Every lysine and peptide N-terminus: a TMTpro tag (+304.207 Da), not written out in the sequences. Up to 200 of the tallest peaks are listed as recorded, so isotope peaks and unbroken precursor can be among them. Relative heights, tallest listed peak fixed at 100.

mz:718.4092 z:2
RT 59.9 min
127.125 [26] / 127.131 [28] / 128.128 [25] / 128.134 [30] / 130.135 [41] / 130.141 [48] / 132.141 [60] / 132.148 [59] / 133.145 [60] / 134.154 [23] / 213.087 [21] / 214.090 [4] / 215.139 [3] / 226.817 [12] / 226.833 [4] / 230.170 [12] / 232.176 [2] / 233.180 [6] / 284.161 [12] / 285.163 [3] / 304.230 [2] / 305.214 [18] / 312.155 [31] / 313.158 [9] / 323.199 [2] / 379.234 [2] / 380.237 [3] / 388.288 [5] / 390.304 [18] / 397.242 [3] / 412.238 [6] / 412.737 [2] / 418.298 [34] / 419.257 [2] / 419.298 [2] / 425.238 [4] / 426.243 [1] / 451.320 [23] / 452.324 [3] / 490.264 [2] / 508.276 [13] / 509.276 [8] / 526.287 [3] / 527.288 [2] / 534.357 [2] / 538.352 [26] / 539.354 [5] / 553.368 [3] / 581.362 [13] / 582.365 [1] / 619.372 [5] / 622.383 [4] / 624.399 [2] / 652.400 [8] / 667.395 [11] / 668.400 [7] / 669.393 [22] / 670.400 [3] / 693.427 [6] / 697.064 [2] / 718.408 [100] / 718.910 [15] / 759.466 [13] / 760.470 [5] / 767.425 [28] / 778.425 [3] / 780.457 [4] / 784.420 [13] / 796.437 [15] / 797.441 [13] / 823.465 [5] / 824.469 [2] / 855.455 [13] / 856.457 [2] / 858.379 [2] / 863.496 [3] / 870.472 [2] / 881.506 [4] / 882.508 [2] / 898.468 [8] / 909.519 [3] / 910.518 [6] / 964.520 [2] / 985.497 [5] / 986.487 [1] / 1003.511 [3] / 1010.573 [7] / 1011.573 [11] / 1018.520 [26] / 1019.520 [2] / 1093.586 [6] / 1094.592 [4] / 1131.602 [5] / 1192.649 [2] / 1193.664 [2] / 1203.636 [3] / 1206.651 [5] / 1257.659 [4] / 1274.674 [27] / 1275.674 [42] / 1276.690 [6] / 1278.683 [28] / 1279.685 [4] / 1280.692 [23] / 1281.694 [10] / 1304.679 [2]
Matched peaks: 127.13: reporter | 127.13: reporter | 128.13: reporter | 128.13: reporter | 130.14: reporter | 130.14: reporter | 132.14: reporter | 132.15: reporter | 133.15: reporter | 134.15: reporter | 305.21: cleaved tag | 390.30: a1+ | 418.30: b1+ | 419.30: b1+ M+1 | 451.32: y1+ | 452.32: y1+ M+1 | 538.35: y2+ | 539.35: y2+ M+1 | 553.37: a2+ | 581.36: b2+ | 582.37: b2+ M+1 | 624.40: a3+ | 652.40: b3+ | 669.39: y3+ | 670.40: y3+ M+1 | 718.41: p++ | 718.91: p++ M+1 | 767.43: b4+ | 784.42: y4+ | 855.46: y5+ | 856.46: y5+ M+1 | 870.47: a5+ | 898.47: b5+ | 985.50: b6+ | 1018.52: y6+ | 1019.52: y6+ M+1
Shortlist:
1. IYADMSK	near certain
Molecular formula: C52[13C]14H108N10[15N]4O18S; Matched intensity: 62%; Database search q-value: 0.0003; Source protein: Two-component response regulator (Bd0299, Q6MR02); Residues: 146-152; Taxon: Bdellovibrio bacteriovorus

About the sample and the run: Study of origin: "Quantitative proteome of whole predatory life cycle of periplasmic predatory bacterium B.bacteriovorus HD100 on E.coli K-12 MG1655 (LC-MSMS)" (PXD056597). The biological material was derived from Bdellovibrio bacteriovorus HD100. Conditions of this sample: strain: HD100 and K-12 MG1655; material: cell pellet; genotype: wild type; medium: Ca/HEPES buffer. Digest: trypsin. Note that the instrument was Orbitrap Fusion Lumos.